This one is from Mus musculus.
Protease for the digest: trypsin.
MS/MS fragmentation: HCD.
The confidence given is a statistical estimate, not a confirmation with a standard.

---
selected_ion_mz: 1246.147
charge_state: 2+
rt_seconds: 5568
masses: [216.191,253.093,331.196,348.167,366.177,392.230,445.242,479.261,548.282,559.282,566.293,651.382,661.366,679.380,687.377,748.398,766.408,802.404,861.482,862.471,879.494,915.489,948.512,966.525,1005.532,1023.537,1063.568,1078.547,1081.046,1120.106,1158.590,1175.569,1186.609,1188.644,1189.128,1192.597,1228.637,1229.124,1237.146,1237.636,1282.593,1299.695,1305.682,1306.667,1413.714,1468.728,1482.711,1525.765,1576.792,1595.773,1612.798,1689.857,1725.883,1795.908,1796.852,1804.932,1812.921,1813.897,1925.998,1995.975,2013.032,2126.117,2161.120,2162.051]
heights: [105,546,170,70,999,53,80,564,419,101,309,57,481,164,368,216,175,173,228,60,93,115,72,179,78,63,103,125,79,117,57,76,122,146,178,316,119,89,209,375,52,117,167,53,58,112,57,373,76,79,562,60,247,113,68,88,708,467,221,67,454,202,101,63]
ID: DHLLSISLSGYINYLDKNNPSK, probability 99%
Elemental formula: C111H175N29O36
Theoretical neutral mass: 2490.2755 Da
Share of listed intensity explained: 87%
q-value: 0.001
Species: Mus musculus
Residues whose order the peaks leave open: P20-K22
Marked peaks:
331.196	y3
445.242	y4
559.282	y5
687.377	y6
802.404	y7
915.489	y8
1078.547	y9
1192.597	y10
1305.682	y11
1468.728	y12
1525.765	y13
1612.798	y14
1725.883	y15
1812.921	y16
1925.998	y17
2013.032	y18
2126.117	y19
1063.568	y19^2+
1120.106	y20^2+
1188.644	y21^2+
253.093	b2
366.177	b3
479.261	b4
566.293	b5
679.380	b6
766.408	b7
879.494	b8
966.525	b9
1023.537	b10
1186.609	b11
1299.695	b12
1576.792	b14
1804.932	b16
2161.120	b19
1081.046	b19^2+
1175.569	y10-17
1595.773	y14-17
1795.908	y16-17
348.167	b3-18
548.282	b5-18
661.366	b6-18
748.398	b7-18
861.482	b8-18
948.512	b9-18
1005.532	b10-18
651.382	a6
1237.146	precursor-18^2+
1237.636	precursor-17^2+